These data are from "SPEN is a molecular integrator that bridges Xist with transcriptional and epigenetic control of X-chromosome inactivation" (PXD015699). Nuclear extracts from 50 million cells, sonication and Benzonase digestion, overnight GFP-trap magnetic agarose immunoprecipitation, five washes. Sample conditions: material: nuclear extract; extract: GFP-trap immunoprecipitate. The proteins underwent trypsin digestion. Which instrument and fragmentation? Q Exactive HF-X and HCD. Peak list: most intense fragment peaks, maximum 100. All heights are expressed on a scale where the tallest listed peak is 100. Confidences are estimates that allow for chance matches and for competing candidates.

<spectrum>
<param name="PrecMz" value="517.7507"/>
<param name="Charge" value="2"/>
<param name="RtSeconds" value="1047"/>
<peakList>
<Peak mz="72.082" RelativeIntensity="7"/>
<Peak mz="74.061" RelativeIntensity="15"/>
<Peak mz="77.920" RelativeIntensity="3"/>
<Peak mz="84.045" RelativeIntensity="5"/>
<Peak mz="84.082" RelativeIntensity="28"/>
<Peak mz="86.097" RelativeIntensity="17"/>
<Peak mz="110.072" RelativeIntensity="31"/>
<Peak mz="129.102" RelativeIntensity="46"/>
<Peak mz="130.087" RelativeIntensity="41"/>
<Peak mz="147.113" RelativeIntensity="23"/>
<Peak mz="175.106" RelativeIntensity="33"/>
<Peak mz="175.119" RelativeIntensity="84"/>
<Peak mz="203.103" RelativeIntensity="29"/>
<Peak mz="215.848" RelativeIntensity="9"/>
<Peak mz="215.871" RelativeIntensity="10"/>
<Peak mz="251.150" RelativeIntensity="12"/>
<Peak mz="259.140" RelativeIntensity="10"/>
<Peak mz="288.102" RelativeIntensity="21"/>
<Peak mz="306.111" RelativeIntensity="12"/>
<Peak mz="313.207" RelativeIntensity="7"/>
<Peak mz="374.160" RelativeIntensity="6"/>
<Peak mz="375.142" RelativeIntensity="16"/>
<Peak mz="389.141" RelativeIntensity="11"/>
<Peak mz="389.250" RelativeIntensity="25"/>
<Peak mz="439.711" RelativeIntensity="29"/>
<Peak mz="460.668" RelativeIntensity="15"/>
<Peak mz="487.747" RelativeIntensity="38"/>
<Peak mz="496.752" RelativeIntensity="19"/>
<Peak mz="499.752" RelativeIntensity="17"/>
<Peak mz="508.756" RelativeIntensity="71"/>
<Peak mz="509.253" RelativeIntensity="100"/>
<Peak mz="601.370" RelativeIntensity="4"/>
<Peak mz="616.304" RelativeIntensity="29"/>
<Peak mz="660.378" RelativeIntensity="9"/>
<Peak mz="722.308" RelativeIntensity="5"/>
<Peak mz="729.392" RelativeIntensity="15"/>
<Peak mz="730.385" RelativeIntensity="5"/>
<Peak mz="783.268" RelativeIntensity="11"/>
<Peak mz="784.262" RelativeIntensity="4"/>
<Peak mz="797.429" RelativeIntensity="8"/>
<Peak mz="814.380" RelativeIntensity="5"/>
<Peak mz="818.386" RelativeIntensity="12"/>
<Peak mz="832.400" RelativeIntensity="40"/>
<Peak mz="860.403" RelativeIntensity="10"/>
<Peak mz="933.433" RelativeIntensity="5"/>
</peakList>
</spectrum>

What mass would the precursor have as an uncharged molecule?
First m/z − 1.00728, then × 2: 1033.487 Da.

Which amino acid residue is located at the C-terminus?
Residue: lysine (K).

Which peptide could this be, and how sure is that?
TTCLASSSHK
Confidence in the match: 0.99

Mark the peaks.
74.06 (a1), 84.08 (immonium K-NH3), 86.10 (immonium L/I), 110.07 (immonium H), 129.10 (y1-H2O), 130.09 (y1-NH3), 147.11 (y1), 175.11 (a2), 203.10 (b2), 288.10 (b3-H2O), 306.11 (b3), 616.30 (y6), 729.39 (y7), 814.38 (y8-H2O), 832.40 (y8)